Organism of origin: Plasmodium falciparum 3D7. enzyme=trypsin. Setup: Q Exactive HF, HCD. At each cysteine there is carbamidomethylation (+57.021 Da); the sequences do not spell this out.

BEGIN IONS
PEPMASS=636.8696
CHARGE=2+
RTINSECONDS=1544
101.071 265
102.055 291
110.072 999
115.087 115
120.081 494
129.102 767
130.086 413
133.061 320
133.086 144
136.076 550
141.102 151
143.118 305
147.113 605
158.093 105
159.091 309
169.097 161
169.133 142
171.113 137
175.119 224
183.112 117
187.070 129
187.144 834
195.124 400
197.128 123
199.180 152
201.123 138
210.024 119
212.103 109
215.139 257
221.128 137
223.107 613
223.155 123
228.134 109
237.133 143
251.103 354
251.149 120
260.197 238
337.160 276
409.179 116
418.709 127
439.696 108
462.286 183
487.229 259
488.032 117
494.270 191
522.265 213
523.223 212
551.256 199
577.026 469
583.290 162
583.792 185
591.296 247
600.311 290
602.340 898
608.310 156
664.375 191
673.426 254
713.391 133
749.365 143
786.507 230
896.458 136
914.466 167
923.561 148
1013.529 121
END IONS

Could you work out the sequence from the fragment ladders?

Charge 2+ and m/z 636.8696 put the neutral mass of the precursor at 1271.725 Da.

y series, read from the C-terminus, beginning at water plus a proton (19.018):
y1 147.113: +128.095 = K
y2 260.197: +113.084 = L/I
y ion 673.426: +413.229 = residues left unassigned
y ion 786.507: +113.081 = L/I
y ion 923.561: +137.054 = H
Spacing between the final y ion and MH+: 349.17 = residues left unassigned

Reading from the N-terminal end, the b series starts at a proton (1.007):
b2 251.103: +250.096 = a gap consistent with S + Y
b4 487.229: +236.126 = a gap consistent with H + V
b5 600.311: +113.082 = L/I
b6 713.391: +113.080 = L/I
b8 914.466: +201.075 = a gap consistent with N + S
b9 1013.529: +99.063 = V
Gap between the last b ion and the whole peptide (MH+, less water): 241.19 = a gap consistent with K + L/I

Between the cleavages of b 251.103 and y 923.561, by the precursor mass: 99.08 = V

These steps get as far as {250.096}VHLL{201.075}VLK, leaving the gaps open. L = Leu or Ile.

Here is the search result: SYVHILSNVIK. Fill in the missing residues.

SY accounts for the 250.096 gap (calc. 250.095).
SN accounts for the 201.075 gap (calc. 201.075).
Whole peptide: calculated 1271.724 Da, measured 1271.725.

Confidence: confident, 99%
Matched peaks:
mz,ion
110.072,immonium H
129.102,y1-H2O
223.107,a2
147.113,y1
136.076,immonium Y
130.086,y1-NH3
251.103,b2
600.311,b5
487.229,b4
673.426,y6
260.197,y2
786.507,y7
462.286,y8^2
914.466,b8
923.561,y8
896.458,b8-H2O
713.391,b6
1013.529,b9